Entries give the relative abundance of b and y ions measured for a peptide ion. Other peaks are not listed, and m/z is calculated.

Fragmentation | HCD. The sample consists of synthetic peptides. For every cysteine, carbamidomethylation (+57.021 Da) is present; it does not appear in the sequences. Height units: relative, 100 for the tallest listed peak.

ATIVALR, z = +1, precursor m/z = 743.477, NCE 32
175.12   100.0 (y1)
286.18   18.0 (b3)
288.20   12.0 (y2)
359.24   12.0 (y3)
385.24   40.0 (b4)
456.28   30.0 (b5)
569.37   15.0 (b6)

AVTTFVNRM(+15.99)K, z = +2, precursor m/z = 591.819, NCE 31
147.11   26.8 (y1)
171.11   44.7 (b2)
272.16   16.1 (b3)
294.15   7.1 (y2)
373.21   3.6 (b4)
405.72   14.3 (y6 2+)
450.25   5.4 (y3)
456.24   23.2 (y7 2+)
506.77   100.0 (y8 2+)
520.28   3.6 (b5)
556.30   16.1 (y9 2+)
564.29   26.8 (y4)
663.36   35.7 (y5)
810.43   37.5 (y6)
911.48   33.9 (y7)
1012.52   48.2 (y8)
1036.52   5.4 (b9)

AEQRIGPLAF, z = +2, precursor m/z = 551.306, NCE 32
166.09   100.0 (y1)
201.09   12.0 (b2)
237.12   49.0 (y2)
328.18   8.0 (b6 2+)
376.71   26.0 (b7 2+)
433.25   19.0 (b8 2+)
447.26   7.0 (y4)
468.77   6.0 (b9 2+)
485.25   25.0 (b4)
504.28   4.0 (y5)
598.33   14.0 (b5)
655.35   54.0 (b6)
773.47   9.0 (y7)
865.49   89.0 (b8)
901.53   26.0 (y8)
936.53   68.0 (b9)

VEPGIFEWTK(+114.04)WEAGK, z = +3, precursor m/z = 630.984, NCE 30
147.11   4.0 (y1)
204.13   10.0 (y2)
229.12   41.0 (b2)
275.17   14.0 (y3)
404.21   9.0 (y4)
416.72   4.0 (y6 2+)
467.24   6.0 (y7 2+)
496.28   1.0 (b5)
560.28   7.0 (y8 2+)
590.29   23.0 (y5)
624.80   2.0 (y9 2+)
698.34   8.0 (y10 2+)
754.88   3.0 (y11 2+)
783.39   6.0 (y12 2+)
831.92   100.0 (y13 2+)
832.43   97.0 (y6)
896.44   2.0 (y14 2+)
933.48   15.0 (y7)
1119.56   13.0 (y8)
1248.60   8.0 (y9)
1395.67   8.0 (y10)